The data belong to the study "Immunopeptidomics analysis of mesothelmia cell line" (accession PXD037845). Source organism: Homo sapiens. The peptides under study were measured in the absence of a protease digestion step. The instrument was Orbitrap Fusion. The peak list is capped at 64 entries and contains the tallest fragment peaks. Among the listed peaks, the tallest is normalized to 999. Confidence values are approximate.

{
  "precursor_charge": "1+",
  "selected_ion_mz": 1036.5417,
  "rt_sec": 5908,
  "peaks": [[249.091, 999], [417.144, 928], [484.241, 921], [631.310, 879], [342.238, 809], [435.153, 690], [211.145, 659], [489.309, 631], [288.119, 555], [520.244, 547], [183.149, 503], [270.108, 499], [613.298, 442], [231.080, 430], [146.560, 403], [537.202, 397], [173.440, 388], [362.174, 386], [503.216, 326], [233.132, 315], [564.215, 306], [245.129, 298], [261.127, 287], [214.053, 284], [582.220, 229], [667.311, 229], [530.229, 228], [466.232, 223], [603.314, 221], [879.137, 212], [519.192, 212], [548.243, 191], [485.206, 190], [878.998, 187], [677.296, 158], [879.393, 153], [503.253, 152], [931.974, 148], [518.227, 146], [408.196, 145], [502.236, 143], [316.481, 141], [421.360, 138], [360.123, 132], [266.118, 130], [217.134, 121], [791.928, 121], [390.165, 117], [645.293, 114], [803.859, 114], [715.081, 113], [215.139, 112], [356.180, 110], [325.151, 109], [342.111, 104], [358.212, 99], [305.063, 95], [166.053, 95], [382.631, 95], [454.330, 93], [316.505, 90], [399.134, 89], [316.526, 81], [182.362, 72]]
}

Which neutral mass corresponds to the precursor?
Applying (m/z − 1.00728) × 1 yields 1035.534 Da.

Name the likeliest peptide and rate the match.
GETM[+15.9949]IFPLI
Assignment confidence: confident

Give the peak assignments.
b(3) 288.119, y(3) 342.238, IFP internal 358.212, TM[+15.9949]I internal 362.174, M[+15.9949]IF internal 408.196, b(4)-H2O 417.144, b(4) 435.153, b(5)-CH4SO 484.241, y(4) 489.309, a(5) 520.244, b(5)-H2O 530.229, b(5) 548.243, b(6)-CH4SO 631.310, b(6)-H2O 677.296

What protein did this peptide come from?
Tandem C2 domains nuclear protein (TC2N, Q8N9U0), residues 420 to 428.

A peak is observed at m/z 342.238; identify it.
That peak, m/z 342.238, is y(3): the last 3 residues (PLI), charge 1+.

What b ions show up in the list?
b3, b4 and b5.

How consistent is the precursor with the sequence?
Taking 1036.5383 as the calculated m/z, the error equals +3.2 ppm.